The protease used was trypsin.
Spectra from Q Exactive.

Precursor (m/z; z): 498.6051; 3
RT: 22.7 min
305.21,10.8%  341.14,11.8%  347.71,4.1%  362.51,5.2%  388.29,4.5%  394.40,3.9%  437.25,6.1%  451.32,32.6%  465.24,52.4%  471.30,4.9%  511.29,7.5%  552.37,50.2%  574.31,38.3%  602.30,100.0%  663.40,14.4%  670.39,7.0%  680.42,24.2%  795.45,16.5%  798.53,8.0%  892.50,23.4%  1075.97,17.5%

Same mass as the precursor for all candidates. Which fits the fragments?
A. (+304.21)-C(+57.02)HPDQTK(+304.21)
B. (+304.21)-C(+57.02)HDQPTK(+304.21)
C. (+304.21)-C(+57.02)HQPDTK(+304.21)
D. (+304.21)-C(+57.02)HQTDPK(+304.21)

The peptide is (+304.21)-C(+57.02)HPDQTK(+304.21) (A). b and y ions matched: 7 for A, 5 for B, 5 for C and 5 for D.

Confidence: very high, 99%
Peak identities: 451.32 is y1, 552.37 is y2, 680.42 is y3, 795.45 is y4, 892.50 is y5, 465.24 is b1, 602.30 is b2, 663.40 is y3-NH3, 437.25 is a1, 574.31 is a2, 341.14 is int PDQ, 305.21 is intact tag